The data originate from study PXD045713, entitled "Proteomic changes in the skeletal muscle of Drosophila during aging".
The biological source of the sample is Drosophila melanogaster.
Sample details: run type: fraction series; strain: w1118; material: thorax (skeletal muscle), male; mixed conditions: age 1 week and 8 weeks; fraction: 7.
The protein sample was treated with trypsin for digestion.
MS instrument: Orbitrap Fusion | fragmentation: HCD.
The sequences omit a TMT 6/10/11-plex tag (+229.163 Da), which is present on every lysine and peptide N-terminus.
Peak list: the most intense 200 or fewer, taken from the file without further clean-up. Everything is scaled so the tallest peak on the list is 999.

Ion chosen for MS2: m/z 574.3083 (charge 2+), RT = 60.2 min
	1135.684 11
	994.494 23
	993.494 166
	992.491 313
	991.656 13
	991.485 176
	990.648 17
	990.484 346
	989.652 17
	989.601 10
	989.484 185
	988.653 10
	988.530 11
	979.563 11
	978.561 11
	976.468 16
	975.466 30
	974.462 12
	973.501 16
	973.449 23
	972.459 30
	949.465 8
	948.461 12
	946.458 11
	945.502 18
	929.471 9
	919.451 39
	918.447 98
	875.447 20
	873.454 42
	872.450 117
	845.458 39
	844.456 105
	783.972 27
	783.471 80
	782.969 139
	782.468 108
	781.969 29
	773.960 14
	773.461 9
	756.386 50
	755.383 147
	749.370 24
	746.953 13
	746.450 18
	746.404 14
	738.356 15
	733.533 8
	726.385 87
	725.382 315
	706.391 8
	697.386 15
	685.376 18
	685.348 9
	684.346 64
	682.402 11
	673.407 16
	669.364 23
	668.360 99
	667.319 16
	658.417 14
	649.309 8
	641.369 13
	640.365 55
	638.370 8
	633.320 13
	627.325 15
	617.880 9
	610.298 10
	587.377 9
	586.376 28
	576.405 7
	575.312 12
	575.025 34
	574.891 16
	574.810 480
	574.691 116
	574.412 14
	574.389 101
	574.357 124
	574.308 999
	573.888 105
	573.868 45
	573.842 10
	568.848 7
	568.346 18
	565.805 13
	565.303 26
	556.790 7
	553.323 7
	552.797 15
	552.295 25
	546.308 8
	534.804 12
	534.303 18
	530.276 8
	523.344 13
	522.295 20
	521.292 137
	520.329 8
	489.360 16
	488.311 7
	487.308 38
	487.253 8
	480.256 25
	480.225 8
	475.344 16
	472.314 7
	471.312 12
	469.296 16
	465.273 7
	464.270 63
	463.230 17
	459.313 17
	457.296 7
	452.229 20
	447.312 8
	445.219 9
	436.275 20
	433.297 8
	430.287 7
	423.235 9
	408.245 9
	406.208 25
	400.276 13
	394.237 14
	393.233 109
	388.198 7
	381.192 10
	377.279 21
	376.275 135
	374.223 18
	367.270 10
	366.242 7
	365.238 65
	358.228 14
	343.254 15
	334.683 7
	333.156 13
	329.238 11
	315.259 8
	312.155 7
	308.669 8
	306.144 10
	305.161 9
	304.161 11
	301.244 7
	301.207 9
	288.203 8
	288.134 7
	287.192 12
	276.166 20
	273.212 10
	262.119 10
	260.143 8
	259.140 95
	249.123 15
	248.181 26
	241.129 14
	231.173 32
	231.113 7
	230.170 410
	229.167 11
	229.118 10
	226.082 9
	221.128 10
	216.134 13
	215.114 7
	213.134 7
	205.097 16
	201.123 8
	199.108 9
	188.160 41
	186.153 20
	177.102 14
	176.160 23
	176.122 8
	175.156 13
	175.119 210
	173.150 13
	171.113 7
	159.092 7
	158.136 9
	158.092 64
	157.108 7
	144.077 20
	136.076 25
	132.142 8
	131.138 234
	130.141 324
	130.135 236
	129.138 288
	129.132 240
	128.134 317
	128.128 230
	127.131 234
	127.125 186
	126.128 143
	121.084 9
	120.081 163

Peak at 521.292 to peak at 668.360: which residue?
The gap is 147.068, which matches phenylalanine (F), residue mass 147.068.

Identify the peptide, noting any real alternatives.
YAGFGFTR 99%

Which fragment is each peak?
y1 +R	175.119
y2 +T	276.166
y3 +F	423.235
y4 +G	480.256
y5 +F	627.325
y6 +G	684.346
y7 +A	755.383
b1 +Y	393.233
b2 +A	464.270
b3 +G	521.292
b4 +F	668.360
b5 +G	725.382
b6 +F	872.450
b7 +T	973.501
y1-H2O	157.108
y1-NH3	158.092
y2-NH3	259.140
y3-NH3	406.208
y4-NH3	463.230
y5-NH3	610.298
y5-H2O(2+)	305.161
y6-NH3	667.319
y7-NH3	738.356
a1	365.238
a2	436.275
a4	640.365
a5	697.386
a6	844.456
a7	945.502
precursor-H2O(2+)	565.303
precursor(2+)	574.308
internal GFG	262.119
internal GFT-H2O	288.134
internal GFT	306.144
internal AGFG	333.156
Imm-F	120.081
Imm-Y	136.076
tag ion	230.170
reporter	126.128
reporter	127.125
reporter	127.131
reporter	128.128
reporter	128.134
reporter	129.132
reporter	129.138
reporter	130.135
reporter	130.141
reporter	131.138
Imm-F iso1	121.084
reporter iso1	132.142
y1 iso1	176.122
tag ion iso1	231.173
y2-NH3 iso1	260.143
a1 iso1	366.242
b1 iso1	394.237
b2 iso1	465.273
b3 iso1	522.295
precursor-H2O(2+) iso1	565.805
a4 iso1	641.369
b4 iso1	669.364
y6 iso1	685.348
b5 iso1	726.385
y7 iso1	756.386
a6 iso1	845.458
b6 iso1	873.454